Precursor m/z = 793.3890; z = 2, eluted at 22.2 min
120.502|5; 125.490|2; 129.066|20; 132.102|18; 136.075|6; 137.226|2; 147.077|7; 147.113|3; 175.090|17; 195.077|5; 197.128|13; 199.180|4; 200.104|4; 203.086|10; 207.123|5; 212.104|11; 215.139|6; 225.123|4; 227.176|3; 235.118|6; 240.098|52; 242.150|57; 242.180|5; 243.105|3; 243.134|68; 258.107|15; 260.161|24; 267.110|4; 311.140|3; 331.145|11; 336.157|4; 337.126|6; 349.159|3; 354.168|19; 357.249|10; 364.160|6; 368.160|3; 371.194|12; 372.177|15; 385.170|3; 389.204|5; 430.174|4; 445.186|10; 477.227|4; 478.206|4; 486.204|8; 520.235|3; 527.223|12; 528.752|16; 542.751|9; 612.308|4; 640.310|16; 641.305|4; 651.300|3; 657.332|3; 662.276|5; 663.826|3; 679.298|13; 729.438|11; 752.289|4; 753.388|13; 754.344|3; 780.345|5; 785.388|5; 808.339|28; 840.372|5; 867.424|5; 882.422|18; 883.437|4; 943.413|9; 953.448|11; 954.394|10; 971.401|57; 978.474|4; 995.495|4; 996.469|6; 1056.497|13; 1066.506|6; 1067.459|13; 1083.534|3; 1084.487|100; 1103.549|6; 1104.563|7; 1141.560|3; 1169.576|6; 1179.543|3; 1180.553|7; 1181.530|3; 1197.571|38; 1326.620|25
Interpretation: MAQNPHEYLIEQL
How sure: firm
Modifications: none | Chemical formula: C70H108N18O22S | Theoretical neutral mass: 1584.7606 Da | Precursor error: +1.8 ppm | Bond coverage: 10 of 12 | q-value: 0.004 | Protein: Major capsid protein (MCP, A0A059V7K8) | Measured neutral mass: 1584.763 Da | Order not shown by the fragments: M1-A2, P5-H6
Assigned peaks: 132.102 y1 +L, 260.161 y2 +Q, 389.204 y3 +E, 203.086 b2 +MA, 331.145 b3 +Q, 445.186 b4 +N, 679.298 b6 +PH, 808.339 b7 +E, 971.401 b8 +Y, 486.204 b8 2+, 1084.487 b9 +L, 542.751 b9 2+, 1197.571 b10 +I, 1326.620 b11 +E, 242.150 y2-H2O, 243.134 y2-NH3, 371.194 y3-H2O, 372.177 y3-NH3, 662.276 b6-NH3, 1067.459 b9-NH3, 1180.553 b10-NH3, 175.090 a2, 651.300 a6, 780.345 a7, 943.413 a8, 1056.497 a9, 1169.576 a10, 199.180 int. LI-CO, 200.104 int. AQ, 207.123 int. PH-CO, 212.104 int. NP, 227.176 int. LI, 235.118 int. PH, 240.098 int. EQ-H2O, 258.107 int. EQ, 267.110 int. HE, 349.159 int. NPH, 364.160 int. PHE, 430.174 int. HEY, 478.206 int. NPHE, 527.223 int. PHEY, 640.310 int. PHEYL, 753.388 int. PHEYLI, 136.075 immonium Y

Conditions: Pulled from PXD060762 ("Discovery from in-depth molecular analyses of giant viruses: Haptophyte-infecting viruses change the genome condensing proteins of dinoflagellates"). Biological source: Prymnesium kappa virus. Enzymatic digestion was performed using trypsin. Recorded with HCD fragmentation (instrument: Orbitrap Exploris 240).